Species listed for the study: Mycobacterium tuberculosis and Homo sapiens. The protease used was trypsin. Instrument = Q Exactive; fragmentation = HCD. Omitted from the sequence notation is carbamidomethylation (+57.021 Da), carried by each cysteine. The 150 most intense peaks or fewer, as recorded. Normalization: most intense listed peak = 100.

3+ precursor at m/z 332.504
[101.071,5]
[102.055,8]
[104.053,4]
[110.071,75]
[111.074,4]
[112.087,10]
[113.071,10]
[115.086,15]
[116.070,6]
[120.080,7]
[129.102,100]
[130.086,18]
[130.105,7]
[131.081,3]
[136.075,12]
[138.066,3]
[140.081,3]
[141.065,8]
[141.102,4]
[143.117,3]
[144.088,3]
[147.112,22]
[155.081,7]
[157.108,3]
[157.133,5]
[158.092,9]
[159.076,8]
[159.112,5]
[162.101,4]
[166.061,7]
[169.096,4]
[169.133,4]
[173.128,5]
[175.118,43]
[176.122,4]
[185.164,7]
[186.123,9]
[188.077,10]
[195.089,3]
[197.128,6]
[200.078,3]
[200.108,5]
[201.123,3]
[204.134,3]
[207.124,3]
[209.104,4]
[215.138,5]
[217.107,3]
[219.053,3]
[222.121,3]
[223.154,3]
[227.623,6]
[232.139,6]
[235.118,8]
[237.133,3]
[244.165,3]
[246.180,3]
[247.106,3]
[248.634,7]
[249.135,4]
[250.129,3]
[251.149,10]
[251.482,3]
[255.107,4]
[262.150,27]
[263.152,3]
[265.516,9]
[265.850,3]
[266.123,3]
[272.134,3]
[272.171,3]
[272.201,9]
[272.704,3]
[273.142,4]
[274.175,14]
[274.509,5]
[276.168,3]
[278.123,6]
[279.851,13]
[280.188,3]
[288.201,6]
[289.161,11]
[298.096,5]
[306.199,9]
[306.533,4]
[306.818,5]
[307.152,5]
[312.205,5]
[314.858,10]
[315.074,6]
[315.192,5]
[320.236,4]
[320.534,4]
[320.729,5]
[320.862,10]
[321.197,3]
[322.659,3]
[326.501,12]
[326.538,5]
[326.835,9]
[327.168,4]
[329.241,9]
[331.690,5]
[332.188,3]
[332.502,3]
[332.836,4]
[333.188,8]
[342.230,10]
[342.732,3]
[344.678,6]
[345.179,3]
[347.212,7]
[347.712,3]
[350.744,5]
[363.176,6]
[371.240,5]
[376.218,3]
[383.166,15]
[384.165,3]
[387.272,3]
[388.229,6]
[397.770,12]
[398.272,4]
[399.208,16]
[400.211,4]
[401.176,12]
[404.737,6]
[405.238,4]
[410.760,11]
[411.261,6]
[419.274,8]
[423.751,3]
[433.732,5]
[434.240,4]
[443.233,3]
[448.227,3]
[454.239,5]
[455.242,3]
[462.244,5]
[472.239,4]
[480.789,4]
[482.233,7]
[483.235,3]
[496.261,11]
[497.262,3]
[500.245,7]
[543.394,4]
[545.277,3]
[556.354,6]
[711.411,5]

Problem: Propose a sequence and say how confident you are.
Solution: EDRVPHSR 0.99

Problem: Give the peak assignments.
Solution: 102.055 (a1), 110.071 (Imm-H), 111.074 (Imm-H M+1), 112.087 (Imm-R-NH3), 157.108 (y1-H2O), 158.092 (y1-NH3), 175.118 (y1), 176.122 (y1 M+1), 200.108 (y3^2), 248.634 (y4^2), 249.135 (y4^2 M+1), 251.149 (y6^3), 251.482 (y6^3 M+1), 262.150 (y2), 263.152 (y2 M+1), 289.161 (y5-H2O^2), 326.501 (parent-H2O^3), 326.835 (parent-H2O^3 M+1), 327.168 (parent-H2O^3 M+2), 332.502 (parent^3), 376.218 (y6^2), 383.166 (b3-H2O), 384.165 (b3-H2O M+1), 399.208 (y3), 400.211 (y3 M+1), 401.176 (b3), 433.732 (y7^2), 482.233 (b4-H2O), 483.235 (b4-H2O M+1), 496.261 (y4), 497.262 (y4 M+1), 500.245 (b4)